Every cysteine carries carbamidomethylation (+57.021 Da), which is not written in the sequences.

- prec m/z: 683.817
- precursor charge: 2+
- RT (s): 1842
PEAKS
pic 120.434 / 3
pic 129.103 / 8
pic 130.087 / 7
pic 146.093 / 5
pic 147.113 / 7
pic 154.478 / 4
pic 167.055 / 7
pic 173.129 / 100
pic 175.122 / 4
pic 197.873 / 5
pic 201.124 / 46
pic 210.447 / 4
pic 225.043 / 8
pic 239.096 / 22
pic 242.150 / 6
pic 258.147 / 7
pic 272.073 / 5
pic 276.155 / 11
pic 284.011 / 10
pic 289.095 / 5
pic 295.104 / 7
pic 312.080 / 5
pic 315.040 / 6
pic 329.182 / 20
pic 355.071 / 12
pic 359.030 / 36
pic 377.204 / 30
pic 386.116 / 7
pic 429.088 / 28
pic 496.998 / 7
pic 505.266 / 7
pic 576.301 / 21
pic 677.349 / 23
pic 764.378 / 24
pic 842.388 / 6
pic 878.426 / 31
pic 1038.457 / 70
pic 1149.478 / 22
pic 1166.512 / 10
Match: SLQCNSTAQTEK (99%)
PTMs: only the fixed ones
Formula: C53H91N17O23S
Bond coverage: 10 of 11
Source protein: CGG triplet repeat-binding protein 1 (CGGBP1, Q9UFW8)
Position in protein: 89-100
Order not shown by the fragments: S1-L2
Identified fragments:
mz,ion
147.113,y1
276.155,y2
377.204,y3
505.266,y4
576.301,y5
677.349,y6
764.378,y7
878.426,y8
1038.457,y9
1166.512,y10
201.124,b2
329.182,b3
129.103,y1-H2O
130.087,y1-NH3
258.147,y2-H2O
1149.478,y10-NH3
173.129,a2
242.150,int LQ
289.095,int QC

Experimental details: Organism: Homo sapiens. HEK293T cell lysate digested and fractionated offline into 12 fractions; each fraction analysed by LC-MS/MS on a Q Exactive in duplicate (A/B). The sample: strain: HEK293T; material: cells; method: Q Exactive, data-dependent MS/MS. Precursor fragmentation: HCD.